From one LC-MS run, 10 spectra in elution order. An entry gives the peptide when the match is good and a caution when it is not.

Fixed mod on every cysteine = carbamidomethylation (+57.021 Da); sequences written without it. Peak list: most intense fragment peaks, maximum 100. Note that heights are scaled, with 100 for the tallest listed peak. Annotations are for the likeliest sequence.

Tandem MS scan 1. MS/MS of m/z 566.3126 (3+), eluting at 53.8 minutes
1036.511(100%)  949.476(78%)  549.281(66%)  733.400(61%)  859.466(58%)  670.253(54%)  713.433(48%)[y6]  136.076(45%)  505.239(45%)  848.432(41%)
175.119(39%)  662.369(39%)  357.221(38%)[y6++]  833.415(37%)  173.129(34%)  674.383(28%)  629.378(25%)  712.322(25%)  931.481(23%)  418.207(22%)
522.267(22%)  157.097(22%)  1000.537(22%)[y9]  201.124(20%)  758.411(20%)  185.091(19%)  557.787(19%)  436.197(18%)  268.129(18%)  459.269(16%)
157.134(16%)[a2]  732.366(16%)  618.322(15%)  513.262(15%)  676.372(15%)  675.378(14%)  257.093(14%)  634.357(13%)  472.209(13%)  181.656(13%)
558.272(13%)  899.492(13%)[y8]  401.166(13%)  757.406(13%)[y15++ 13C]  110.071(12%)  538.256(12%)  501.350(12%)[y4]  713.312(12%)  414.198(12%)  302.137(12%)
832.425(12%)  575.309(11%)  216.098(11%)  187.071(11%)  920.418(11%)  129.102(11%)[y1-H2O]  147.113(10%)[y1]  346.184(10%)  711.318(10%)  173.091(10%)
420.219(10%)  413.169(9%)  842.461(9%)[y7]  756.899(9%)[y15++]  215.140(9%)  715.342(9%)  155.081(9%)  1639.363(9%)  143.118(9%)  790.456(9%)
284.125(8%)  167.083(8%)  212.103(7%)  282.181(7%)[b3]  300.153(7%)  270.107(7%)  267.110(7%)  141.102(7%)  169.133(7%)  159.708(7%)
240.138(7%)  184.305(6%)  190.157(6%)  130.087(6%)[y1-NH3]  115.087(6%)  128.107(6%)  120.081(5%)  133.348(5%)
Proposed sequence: LAPSTGAVTGEPDVVRK (confidence 0.90)
Residues the ladder does not order: L1-A2, S4-V8, P12-D13, V14-R16

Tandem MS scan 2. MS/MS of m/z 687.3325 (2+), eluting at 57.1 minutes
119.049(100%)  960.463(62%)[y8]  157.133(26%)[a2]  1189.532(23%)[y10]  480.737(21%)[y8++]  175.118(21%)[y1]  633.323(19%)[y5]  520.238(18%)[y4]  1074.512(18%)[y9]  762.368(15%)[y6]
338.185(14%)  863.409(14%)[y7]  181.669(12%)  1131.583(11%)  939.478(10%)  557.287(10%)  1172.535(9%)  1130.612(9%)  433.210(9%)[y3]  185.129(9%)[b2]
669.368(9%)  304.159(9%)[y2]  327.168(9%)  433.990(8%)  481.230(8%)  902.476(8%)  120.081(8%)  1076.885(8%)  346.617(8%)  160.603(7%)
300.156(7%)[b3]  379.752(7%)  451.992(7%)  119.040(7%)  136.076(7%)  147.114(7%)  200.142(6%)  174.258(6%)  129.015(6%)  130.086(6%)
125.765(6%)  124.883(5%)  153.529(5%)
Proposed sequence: ALDNPTELSEER (confidence 0.99)
Residues the ladder does not order: A1-L2

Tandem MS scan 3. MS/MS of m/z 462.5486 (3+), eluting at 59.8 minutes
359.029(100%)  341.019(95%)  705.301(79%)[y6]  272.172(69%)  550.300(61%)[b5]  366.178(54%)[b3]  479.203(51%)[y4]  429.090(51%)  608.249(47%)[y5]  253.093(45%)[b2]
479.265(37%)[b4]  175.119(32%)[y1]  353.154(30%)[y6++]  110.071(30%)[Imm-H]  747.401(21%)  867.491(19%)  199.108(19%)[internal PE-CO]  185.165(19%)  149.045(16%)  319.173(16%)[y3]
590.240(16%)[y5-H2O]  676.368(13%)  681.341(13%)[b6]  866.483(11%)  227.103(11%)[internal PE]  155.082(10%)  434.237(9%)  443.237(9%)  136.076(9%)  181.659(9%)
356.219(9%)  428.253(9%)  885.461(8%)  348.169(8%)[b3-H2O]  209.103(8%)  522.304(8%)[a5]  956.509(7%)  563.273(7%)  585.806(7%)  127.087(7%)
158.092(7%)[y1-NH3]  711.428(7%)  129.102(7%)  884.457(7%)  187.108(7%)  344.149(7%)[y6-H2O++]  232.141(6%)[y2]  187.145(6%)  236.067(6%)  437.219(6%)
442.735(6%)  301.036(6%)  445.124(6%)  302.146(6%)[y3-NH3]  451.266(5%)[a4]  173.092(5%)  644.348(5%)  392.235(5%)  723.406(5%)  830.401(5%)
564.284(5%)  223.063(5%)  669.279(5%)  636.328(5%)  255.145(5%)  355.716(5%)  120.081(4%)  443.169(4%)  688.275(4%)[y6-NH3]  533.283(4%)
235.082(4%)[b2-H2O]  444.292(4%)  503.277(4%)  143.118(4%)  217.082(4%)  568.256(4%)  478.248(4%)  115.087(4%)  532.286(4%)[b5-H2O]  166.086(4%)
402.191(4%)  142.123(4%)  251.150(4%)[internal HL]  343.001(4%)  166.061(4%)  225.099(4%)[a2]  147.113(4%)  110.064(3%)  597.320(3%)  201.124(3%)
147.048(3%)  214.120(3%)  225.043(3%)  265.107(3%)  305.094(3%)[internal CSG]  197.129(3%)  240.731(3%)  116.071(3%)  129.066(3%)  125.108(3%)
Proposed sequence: DHLLAMPECSGR (confidence 0.99)
Residues the ladder does not order: D1-H2
Further peaks fit a co-eluting peptide: LTDVAHAIETGTR/3 at m/z 461.91, with y4 434.24, y6 676.37, y7 747.40, y8 884.46

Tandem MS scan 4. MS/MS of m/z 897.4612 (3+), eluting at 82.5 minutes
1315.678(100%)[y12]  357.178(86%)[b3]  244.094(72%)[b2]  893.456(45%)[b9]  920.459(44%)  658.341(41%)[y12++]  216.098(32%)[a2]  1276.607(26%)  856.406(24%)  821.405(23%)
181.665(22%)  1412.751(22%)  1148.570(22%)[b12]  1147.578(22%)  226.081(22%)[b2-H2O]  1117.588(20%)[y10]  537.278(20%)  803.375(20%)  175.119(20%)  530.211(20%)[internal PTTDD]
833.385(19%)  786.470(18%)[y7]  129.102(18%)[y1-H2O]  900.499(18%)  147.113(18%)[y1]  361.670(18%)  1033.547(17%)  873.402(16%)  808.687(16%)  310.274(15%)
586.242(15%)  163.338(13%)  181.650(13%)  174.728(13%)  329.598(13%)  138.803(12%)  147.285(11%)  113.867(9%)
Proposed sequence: NEIVAAGHTPSAQVPTTDDLNVAIEK (confidence 0.90)
Residues the ladder does not order: N1-E2, V4-T9, P10-A12, Q13-V14, P15-T16, T17-D19, L20-E25

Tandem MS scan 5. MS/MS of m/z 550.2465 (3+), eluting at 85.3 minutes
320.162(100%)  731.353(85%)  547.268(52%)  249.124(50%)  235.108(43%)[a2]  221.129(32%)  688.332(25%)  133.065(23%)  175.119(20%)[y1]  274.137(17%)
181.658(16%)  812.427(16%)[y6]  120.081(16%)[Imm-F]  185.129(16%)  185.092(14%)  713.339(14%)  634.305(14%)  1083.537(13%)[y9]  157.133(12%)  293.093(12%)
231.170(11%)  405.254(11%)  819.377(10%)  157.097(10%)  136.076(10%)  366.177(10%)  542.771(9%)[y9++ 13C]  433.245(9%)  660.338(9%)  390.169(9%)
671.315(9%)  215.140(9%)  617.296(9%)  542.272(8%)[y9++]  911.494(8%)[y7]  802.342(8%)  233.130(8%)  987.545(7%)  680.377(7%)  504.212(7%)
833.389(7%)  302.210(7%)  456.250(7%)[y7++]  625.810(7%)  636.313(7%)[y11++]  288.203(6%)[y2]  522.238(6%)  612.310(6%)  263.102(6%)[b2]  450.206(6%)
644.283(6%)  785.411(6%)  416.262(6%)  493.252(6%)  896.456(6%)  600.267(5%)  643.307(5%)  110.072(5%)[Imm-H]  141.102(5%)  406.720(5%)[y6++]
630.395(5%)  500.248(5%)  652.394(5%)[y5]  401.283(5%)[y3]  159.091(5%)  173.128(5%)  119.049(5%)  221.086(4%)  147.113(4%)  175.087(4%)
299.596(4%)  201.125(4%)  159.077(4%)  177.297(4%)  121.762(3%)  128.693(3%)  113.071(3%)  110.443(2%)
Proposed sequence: DFDGMGDVCNHLLR (confidence 0.99)
Residues the ladder does not order: D1-F2, G4-M5, G6-D7, N10-H11
Further peaks fit a co-eluting peptide: APYENLMVPSPSMGR/3 at m/z 550.27, with y5 547.27, y6 634.31, b6 688.33, y7 731.35, b7 819.38

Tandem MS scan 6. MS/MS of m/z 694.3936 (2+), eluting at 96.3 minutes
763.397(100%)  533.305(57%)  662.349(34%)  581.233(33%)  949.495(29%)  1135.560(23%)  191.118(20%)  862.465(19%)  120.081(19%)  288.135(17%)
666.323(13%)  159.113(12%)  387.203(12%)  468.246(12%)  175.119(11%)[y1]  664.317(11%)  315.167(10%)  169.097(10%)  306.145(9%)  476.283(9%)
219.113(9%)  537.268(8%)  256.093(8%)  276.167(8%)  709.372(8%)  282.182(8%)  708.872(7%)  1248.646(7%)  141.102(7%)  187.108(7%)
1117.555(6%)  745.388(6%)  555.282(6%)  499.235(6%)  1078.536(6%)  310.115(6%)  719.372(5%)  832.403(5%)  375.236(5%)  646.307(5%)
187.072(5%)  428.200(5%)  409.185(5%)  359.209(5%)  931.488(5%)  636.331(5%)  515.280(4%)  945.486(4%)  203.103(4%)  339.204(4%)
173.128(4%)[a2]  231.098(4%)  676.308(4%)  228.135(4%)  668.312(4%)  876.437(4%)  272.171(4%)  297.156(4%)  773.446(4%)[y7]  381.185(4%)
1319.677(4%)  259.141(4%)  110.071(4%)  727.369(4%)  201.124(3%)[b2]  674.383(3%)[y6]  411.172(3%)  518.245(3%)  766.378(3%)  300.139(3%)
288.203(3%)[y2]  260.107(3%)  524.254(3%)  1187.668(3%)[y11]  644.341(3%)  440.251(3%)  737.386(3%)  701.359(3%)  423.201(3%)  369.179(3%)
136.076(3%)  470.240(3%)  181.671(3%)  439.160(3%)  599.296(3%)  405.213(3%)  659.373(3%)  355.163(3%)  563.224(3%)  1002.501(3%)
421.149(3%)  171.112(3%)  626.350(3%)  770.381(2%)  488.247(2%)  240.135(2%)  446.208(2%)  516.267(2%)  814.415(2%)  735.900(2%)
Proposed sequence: TVAETIVGTIDLR (confidence 0.55)
Further peaks fit a co-eluting peptide: AFSVQMPALGESVTEGTVTR/3 at m/z 694.02, with b2 219.11, y2 276.17, b3 306.15, y3 375.24, b4 405.21, y4 476.28, y5 533.31, y6 662.35, b6 664.32, y7 763.40, b8 832.40, y8 862.47, b9 945.49, y9 949.50, y10 1078.54, y11 1135.56, y12 1248.65, y13 1319.68

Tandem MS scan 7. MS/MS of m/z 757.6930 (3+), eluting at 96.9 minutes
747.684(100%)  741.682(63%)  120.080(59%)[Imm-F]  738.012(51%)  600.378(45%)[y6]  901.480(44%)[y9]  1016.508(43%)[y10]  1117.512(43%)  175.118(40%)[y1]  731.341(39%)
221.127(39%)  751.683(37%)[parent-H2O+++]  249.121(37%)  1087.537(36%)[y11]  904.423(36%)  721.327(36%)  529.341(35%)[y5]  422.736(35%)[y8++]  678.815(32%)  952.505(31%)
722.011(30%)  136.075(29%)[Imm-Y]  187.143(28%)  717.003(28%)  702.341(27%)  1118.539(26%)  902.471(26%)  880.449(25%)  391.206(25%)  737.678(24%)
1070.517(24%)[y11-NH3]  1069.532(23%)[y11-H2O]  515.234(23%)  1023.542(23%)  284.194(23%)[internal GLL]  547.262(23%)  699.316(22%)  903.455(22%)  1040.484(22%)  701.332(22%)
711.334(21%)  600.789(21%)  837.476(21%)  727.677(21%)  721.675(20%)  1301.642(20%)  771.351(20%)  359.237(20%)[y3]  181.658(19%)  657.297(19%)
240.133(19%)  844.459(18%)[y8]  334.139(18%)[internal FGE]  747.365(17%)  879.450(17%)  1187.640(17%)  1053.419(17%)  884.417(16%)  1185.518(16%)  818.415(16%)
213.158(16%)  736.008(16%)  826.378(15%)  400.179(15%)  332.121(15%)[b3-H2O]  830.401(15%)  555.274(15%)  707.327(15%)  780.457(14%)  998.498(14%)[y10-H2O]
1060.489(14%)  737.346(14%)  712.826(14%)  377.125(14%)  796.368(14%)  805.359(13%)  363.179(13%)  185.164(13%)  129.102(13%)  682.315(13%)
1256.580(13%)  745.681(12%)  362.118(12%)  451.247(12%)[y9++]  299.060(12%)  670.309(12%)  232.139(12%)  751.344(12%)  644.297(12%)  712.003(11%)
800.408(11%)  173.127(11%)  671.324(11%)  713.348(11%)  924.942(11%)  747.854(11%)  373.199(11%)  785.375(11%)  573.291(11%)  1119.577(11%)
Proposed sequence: DSFGEDYGVTIADGPM(ox)AGLLAR (confidence 0.90)
Residues the ladder does not order: D1-I11, P15-M16, G18-L19, L20-A21

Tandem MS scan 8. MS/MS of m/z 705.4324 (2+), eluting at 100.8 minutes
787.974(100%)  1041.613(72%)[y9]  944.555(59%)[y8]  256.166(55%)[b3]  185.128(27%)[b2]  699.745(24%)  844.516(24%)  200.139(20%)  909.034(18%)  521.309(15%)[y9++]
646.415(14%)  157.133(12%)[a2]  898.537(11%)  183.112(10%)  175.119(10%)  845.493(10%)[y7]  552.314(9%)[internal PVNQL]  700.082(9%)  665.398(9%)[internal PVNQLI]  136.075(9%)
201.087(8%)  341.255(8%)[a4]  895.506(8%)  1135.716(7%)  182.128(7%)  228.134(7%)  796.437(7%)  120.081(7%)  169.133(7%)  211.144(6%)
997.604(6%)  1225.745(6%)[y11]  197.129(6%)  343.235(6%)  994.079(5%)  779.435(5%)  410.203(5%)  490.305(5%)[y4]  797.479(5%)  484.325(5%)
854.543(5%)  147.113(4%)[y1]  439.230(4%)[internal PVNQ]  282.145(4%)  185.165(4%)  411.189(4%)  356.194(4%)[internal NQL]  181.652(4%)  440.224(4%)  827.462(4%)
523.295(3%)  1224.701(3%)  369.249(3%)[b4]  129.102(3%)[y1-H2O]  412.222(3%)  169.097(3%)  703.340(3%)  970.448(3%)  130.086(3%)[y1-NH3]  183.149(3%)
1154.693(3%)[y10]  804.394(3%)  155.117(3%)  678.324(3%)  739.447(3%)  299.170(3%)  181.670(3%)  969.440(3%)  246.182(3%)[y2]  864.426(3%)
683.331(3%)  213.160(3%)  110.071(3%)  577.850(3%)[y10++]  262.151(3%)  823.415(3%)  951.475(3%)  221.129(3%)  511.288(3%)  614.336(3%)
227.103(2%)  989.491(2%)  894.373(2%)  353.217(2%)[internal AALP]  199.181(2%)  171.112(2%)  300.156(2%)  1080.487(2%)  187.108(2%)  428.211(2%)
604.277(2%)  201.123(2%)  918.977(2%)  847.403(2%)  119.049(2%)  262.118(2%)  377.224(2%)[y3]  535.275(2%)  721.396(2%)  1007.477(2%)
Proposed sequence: IAALPVNQLIMVK (confidence 0.99)
Residues the ladder does not order: I1-A2, N7-L9
Further peaks fit a co-eluting peptide: QVAEIPADRPALPAALTILR/3 at m/z 705.75, with y1 175.12, b2 228.13, b3 299.17, b4 428.21, y8 854.54, y11 1135.72

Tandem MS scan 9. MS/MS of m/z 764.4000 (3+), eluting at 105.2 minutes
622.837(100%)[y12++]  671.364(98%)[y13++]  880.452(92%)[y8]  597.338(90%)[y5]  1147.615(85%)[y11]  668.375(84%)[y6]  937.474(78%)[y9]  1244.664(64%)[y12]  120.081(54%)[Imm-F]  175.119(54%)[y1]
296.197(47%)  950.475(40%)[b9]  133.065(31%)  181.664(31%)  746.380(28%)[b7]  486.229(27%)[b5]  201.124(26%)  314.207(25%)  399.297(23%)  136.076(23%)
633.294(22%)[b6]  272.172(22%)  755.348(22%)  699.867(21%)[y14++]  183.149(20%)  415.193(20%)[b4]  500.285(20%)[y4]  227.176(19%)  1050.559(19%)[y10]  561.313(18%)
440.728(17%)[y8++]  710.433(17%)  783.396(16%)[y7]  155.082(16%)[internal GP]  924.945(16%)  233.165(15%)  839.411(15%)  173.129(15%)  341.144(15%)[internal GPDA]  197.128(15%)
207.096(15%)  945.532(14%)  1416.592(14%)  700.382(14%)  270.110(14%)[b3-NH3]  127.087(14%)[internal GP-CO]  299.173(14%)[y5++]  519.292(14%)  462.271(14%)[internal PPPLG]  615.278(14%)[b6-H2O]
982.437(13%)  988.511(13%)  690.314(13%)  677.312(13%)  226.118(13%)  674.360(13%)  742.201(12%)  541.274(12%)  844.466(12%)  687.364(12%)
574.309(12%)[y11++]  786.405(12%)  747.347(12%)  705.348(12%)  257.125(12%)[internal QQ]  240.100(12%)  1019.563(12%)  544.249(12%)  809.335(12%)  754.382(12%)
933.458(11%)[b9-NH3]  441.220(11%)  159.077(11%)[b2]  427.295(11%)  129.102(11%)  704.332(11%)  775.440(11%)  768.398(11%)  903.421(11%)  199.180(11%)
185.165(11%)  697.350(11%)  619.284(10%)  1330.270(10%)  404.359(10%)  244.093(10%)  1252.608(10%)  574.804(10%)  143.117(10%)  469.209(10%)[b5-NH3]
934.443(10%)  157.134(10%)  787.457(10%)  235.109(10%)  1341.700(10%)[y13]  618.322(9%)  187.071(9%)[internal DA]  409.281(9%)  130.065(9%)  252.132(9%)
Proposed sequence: ASQQAFLFGPPPLGPDAPPLDR (confidence 0.99)
Residues the ladder does not order: A1-S2, P19-D21

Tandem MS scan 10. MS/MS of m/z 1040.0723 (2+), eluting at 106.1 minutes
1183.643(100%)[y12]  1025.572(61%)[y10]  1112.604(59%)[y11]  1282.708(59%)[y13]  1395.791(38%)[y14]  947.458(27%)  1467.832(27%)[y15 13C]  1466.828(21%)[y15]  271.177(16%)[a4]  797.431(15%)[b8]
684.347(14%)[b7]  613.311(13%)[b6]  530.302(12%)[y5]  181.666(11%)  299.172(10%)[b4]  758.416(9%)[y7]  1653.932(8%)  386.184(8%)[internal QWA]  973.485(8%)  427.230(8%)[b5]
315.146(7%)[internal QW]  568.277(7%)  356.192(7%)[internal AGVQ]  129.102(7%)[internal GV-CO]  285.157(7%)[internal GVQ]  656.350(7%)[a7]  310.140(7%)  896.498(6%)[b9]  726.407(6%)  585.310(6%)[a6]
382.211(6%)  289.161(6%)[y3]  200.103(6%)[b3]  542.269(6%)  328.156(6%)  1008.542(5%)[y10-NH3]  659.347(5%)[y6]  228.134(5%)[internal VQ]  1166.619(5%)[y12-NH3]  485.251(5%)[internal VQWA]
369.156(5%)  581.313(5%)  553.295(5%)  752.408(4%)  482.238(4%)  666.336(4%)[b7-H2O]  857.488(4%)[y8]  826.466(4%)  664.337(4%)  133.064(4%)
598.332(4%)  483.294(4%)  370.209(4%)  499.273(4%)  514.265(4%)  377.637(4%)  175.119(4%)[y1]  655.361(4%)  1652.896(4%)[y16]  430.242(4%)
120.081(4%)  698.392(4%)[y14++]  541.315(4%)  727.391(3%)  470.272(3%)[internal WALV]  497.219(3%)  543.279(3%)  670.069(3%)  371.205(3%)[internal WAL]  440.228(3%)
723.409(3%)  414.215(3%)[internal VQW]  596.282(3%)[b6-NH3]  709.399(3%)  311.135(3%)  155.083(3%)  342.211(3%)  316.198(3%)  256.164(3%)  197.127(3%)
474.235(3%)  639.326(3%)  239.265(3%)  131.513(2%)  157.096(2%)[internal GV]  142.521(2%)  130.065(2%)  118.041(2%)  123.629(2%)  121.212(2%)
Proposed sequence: AAGVQWALVASPAVVEQLGGR (confidence 0.99)
Residues the ladder does not order: A1-G3, P12-A13, Q17-L18

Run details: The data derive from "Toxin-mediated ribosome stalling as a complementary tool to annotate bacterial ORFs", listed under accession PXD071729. The sample under study is from Mycobacterium tuberculosis H37Rv. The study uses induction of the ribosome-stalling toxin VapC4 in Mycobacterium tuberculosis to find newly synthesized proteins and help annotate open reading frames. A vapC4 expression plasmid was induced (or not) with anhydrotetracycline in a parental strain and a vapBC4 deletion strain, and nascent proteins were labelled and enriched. Protein cleavage by trypsin. The peptides were measured on Orbitrap Eclipse.